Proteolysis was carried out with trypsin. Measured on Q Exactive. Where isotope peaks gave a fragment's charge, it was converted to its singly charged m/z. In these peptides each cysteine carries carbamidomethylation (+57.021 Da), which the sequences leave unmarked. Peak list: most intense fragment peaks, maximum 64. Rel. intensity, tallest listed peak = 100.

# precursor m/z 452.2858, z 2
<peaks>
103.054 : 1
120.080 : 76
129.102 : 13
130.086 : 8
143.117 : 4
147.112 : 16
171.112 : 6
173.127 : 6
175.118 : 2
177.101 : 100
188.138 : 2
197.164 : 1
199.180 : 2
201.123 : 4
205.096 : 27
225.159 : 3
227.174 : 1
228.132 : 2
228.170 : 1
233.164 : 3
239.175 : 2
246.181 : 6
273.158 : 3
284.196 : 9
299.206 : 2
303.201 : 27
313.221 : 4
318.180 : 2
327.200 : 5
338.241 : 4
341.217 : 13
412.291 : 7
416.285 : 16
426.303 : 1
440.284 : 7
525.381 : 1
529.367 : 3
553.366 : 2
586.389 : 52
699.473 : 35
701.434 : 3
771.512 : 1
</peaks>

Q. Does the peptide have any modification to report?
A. No modification to report.

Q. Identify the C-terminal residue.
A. Lysine (K)

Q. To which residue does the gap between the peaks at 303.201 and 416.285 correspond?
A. The step is 113.084; leucine or isoleucine (L/I) has residue mass 113.084 and matches it.

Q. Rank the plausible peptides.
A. GFLGLIGVK (prob. 0.99)

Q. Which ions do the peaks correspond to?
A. 120.080 [immonium F]; 129.102 [y1-H2O]; 130.086 [y1-NH3]; 143.117 [int LG-CO]; 147.112 [y1]; 171.112 [int LG]; 177.101 [a2]; 199.180 [int LI-CO]; 205.096 [b2]; 227.174 [int LI]; 228.170 [y2-H2O]; 246.181 [y2]; 284.196 [int LGL]; 303.201 [y3]; 318.180 [b3]; 341.217 [int GLIG]; 416.285 [y4]; 529.367 [y5]; 586.389 [y6]; 699.473 [y7]

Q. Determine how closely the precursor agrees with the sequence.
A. Using the theoretical m/z of 452.2867, one obtains an error of -2.1 ppm.

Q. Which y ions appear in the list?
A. y1, y2, y3, y4, y5, y6 and y7.

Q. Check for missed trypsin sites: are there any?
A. Missed sites: 0.

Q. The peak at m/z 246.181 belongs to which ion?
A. It is y2 at m/z 246.181: the last 2 residues (VK), charge 1+.